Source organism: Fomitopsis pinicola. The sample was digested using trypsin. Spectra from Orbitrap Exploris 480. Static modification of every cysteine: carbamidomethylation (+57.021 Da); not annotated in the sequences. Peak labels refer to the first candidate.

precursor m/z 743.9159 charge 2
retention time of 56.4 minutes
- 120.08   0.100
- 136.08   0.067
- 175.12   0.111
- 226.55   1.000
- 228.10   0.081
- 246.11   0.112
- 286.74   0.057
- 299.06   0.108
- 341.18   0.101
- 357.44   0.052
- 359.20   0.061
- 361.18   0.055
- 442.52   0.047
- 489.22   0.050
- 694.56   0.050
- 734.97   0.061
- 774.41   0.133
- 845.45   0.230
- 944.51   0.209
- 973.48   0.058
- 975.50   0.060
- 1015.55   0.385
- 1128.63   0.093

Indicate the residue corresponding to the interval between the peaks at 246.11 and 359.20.
Spacing 113.09 -> leucine or isoleucine (L/I), residue mass 113.08.

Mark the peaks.
| m/z | ion |
|---|---|
| 175.12 | y1 +R |
| 774.41 | y7 |
| 845.45 | y8 +A |
| 944.51 | y9 +V |
| 1015.55 | y10 +A |
| 1128.63 | y11 +I |
| 246.11 | b3 +SGT |
| 359.20 | b4 +L |
| 228.10 | b3-H2O |
| 341.18 | b4-H2O |

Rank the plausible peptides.
SGTLIAVASQEGVVR
Certainty: confident

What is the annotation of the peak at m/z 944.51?
Peak at m/z 944.51, assigned y9: the last 9 residues (VASQEGVVR), charge 1+.

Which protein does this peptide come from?
DNA repair protein RAD14 (FOMPIDRAFT_1037156, S8E6W2, Fomitopsis schrenkii), residues 594 to 608.

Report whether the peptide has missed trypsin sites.
None present.

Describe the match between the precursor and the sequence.
Against the calculated m/z of 743.9148, the error is +1.4 ppm.